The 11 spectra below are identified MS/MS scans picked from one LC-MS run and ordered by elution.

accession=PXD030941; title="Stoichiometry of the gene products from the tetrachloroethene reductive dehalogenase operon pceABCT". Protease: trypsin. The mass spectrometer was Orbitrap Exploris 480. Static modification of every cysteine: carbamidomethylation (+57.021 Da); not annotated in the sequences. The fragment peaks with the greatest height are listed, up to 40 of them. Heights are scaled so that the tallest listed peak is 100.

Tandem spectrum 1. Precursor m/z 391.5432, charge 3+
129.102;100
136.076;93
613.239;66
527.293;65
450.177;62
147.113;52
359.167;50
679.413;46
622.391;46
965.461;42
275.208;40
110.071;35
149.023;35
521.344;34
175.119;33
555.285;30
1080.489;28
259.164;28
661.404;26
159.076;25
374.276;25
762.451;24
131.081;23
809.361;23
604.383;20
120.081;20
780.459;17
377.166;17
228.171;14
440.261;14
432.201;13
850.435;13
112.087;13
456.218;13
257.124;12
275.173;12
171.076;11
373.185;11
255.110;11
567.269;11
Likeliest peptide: TDPEEGAVVKK [90%]
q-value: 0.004
Fragment assignments: 129.10: y1-H2O; 147.11: y1; 275.21: y2; 374.28: y3

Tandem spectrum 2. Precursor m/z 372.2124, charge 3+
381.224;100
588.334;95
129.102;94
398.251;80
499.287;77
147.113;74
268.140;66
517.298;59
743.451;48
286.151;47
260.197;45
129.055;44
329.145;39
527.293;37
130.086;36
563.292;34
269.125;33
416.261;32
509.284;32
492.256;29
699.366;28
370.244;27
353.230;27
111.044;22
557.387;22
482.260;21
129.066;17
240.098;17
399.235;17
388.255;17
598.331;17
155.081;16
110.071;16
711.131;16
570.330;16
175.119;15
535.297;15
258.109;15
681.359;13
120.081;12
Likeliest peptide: ERLQAEQIK [99%]
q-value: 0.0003
Fragment assignments: 129.10: y1-H2O; 130.09: y1-NH3; 147.11: y1; 240.10: EQ-H2O internal; 258.11: EQ internal; 260.20: y2; 268.14: b2-H2O; 269.13: b2-NH3; 286.15: b2; 329.15: QAE internal; 370.24: y3-H2O; 381.22: b3-H2O; 388.26: y3; 398.25: RLQ internal; 399.24: b3; 499.29: y4-H2O; 509.28: b4-H2O; 517.30: y4; 527.29: b4; 570.33: y5-H2O; 588.33: y5; 598.33: b5; 699.37: y6-NH3

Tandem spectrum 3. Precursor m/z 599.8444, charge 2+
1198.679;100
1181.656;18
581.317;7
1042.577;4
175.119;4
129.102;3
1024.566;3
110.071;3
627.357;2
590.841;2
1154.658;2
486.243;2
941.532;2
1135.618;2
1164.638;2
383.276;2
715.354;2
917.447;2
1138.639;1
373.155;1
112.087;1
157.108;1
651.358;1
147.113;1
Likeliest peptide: RTWKPNLQR [90%]
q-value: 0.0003
Fragment assignments: 112.09: immonium R-NH3; 157.11: y1-H2O; 175.12: y1; 590.84: prec-H2O++; 627.36: y5; 941.53: y7; 1024.57: b8; 1042.58: y8; 1198.68: prec

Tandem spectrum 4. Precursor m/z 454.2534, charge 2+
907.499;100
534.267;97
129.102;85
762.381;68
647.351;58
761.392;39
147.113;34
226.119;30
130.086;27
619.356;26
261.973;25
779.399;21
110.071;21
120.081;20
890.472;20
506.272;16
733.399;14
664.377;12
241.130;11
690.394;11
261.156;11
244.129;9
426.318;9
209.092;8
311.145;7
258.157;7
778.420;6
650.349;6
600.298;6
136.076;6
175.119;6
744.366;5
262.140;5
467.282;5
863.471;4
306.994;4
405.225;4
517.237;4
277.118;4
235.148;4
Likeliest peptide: TRFELNK [98%]
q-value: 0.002
Fragment assignments: 120.08: immonium F; 129.10: y1-H2O; 130.09: y1-NH3; 147.11: y1; 241.13: b2-NH3; 244.13: y2-NH3; 258.16: b2; 261.16: y2; 405.23: b3; 506.27: a4; 517.24: b4-NH3; 534.27: b4; 619.36: a5; 647.35: b5; 650.35: y5; 733.40: a6; 744.37: b6-NH3; 761.39: b6; 907.50: prec

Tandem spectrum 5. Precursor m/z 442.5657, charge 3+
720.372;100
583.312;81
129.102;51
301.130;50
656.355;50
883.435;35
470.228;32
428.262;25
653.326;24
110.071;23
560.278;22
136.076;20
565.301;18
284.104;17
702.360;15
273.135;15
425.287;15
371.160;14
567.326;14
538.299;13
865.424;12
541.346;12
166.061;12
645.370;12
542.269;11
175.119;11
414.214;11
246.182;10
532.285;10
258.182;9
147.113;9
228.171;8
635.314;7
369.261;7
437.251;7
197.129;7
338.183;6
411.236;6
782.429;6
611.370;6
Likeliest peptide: RQSTSIDTVYR [90%]
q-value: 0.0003
Fragment assignments: 136.08: immonium Y; 175.12: y1; 338.18: y2; 437.25: y3; 532.29: a5; 538.30: y4; 542.27: b5-H2O; 560.28: b5; 635.31: y5-H2O; 653.33: y5

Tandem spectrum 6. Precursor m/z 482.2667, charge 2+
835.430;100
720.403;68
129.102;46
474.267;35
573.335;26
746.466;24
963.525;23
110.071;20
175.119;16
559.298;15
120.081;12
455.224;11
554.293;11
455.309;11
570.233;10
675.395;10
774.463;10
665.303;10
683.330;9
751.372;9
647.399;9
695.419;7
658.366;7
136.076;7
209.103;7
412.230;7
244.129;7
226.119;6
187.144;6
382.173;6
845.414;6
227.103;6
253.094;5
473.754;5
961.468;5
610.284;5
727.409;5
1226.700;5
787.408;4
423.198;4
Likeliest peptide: KDFVGIER [99%]
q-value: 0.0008
Fragment assignments: 120.08: immonium F; 175.12: y1; 226.12: b2-H2O; 227.10: b2-NH3; 244.13: b2; 473.75: prec-NH3++; 474.27: y4; 573.34: y5; 720.40: y6; 835.43: y7; 963.53: prec

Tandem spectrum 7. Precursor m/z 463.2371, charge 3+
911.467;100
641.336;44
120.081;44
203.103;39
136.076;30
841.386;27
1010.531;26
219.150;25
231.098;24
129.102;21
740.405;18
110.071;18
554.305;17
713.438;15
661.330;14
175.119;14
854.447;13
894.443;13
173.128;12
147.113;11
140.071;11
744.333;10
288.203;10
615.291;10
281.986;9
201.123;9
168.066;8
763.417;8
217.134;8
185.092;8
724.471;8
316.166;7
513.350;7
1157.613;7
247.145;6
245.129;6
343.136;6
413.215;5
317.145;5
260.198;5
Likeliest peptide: TEFVGNVSHELR [99%]
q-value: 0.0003
Fragment assignments: 110.07: immonium H; 120.08: immonium F; 175.12: y1; 203.10: a2; 219.15: FV-CO internal; 231.10: b2; 247.15: FV internal; 288.20: y2; 554.31: y4; 641.34: y5; 740.41: y6; 854.45: y7; 894.44: y8-NH3; 911.47: y8; 1010.53: y9; 1157.61: y10

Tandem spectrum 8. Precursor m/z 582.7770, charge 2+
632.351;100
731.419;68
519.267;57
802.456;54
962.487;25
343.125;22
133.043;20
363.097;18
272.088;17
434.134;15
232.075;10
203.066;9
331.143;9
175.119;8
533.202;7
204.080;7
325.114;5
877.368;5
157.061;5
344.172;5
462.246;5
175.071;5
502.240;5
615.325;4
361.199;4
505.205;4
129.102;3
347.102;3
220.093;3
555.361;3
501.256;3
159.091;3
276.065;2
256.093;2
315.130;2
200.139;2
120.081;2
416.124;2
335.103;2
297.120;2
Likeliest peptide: SDCAVIGTWR [99%]
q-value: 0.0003
Fragment assignments: 133.04: immonium C(cam); 159.09: immonium W; 175.07: a2; 175.12: y1; 203.07: b2; 204.08: CA-CO internal; 232.08: CA internal; 276.07: DC internal; 331.14: CAV internal; 335.10: a3; 344.17: y2-NH3; 347.10: DCA internal; 361.20: y2; 363.10: b3; 416.12: b4-H2O; 434.13: b4; 462.25: y3; 501.26: y4-H2O; 502.24: y4-NH3; 505.21: a5; 519.27: y4; 533.20: b5; 615.33: y5-NH3; 632.35: y5; 731.42: y6; 802.46: y7; 962.49: y8

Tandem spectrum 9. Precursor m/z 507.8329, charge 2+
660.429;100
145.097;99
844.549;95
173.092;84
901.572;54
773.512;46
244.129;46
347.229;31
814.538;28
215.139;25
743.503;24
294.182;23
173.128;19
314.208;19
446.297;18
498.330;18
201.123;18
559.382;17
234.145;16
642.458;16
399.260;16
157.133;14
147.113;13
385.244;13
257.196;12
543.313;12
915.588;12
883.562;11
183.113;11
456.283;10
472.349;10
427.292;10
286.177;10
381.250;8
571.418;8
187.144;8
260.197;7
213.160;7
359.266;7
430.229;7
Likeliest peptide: ISATAVLVIK [99%]
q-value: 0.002
Fragment assignments: 147.11: y1; 173.13: a2; 183.11: b2-H2O; 201.12: b2; 244.13: ATA internal; 260.20: y2; 359.27: y3; 385.24: TAVL internal; 399.26: y8-NH3++; 472.35: y4; 543.31: b6; 571.42: y5; 642.46: y6; 743.50: y7; 814.54: y8; 883.56: y9-H2O; 901.57: y9

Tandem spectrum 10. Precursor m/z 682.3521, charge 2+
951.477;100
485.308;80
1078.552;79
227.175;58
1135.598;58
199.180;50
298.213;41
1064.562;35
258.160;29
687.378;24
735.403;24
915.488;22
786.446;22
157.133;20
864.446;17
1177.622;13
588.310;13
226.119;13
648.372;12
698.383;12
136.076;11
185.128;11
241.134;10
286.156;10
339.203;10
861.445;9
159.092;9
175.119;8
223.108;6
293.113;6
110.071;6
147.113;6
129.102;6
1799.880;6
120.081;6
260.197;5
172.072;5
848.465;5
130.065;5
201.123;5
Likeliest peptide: WVYEVVAENVR [99%]
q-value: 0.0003
Fragment assignments: 136.08: immonium Y; 159.09: immonium W; 175.12: y1; 258.16: a2; 286.16: b2; 588.31: y5; 687.38: y6; 786.45: y7; 915.49: y8; 1078.55: y9; 1177.62: y10
Probably co-isolated: LLAISESYPQLK, charge 2, m/z 681.39; its peaks: 147.11: y1; 227.18: b2; 260.20: y2; 298.21: b3; 485.31: y4; 648.37: y5; 735.40: y6; 864.45: y7; 951.48: y8; 1064.56: y9; 1135.60: y10

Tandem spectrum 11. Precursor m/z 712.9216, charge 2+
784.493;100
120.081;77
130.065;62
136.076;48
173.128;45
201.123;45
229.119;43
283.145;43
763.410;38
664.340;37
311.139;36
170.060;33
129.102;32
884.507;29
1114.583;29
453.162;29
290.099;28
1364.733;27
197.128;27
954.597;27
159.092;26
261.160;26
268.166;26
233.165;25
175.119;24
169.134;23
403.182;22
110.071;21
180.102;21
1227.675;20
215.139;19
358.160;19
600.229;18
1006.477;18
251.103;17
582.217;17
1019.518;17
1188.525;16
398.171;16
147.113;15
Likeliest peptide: VEELGIPVLLNTK [90%]
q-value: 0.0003
Fragment assignments: 129.10: y1-H2O; 147.11: y1; 201.12: a2; 229.12: b2; 268.17: GIP internal; 358.16: b3; 784.49: y7; 954.60: y9